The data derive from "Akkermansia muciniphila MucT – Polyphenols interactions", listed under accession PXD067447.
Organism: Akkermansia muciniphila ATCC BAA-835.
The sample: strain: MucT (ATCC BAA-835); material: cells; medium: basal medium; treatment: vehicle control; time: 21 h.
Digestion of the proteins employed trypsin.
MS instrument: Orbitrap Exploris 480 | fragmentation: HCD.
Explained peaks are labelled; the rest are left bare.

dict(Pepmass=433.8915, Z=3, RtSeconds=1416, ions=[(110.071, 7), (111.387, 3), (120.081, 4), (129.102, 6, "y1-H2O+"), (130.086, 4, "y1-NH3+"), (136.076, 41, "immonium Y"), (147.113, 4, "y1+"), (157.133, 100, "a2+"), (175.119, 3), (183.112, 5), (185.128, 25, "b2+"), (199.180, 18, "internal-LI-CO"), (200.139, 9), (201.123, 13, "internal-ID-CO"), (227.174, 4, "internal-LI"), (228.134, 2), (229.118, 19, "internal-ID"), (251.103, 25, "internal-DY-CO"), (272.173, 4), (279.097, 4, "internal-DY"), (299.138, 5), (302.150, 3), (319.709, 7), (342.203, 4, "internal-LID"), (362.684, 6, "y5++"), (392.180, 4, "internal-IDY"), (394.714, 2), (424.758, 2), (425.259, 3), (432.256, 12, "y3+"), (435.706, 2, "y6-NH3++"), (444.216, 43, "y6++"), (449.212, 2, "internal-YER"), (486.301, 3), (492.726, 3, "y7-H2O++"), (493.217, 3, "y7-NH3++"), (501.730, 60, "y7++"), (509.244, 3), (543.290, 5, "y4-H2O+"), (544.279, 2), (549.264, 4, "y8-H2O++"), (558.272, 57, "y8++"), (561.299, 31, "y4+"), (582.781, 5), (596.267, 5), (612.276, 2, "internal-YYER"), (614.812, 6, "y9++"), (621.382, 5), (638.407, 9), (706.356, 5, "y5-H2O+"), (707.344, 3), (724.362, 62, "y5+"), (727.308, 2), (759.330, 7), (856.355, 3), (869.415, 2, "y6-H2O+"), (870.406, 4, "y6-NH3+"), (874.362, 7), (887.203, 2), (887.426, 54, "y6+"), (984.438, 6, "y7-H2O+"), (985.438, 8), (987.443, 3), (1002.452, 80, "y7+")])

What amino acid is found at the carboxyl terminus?
Lysine (K).

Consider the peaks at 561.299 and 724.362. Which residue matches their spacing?
A residue mass of 163.063, that of tyrosine (Y), matches the observed gap of 163.063.

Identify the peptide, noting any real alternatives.
ALIDYYEREK
Match probability: 0.99

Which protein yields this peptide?
Transcription termination/antitermination protein NusA (nusA, B2UQQ4), residues 7 to 16.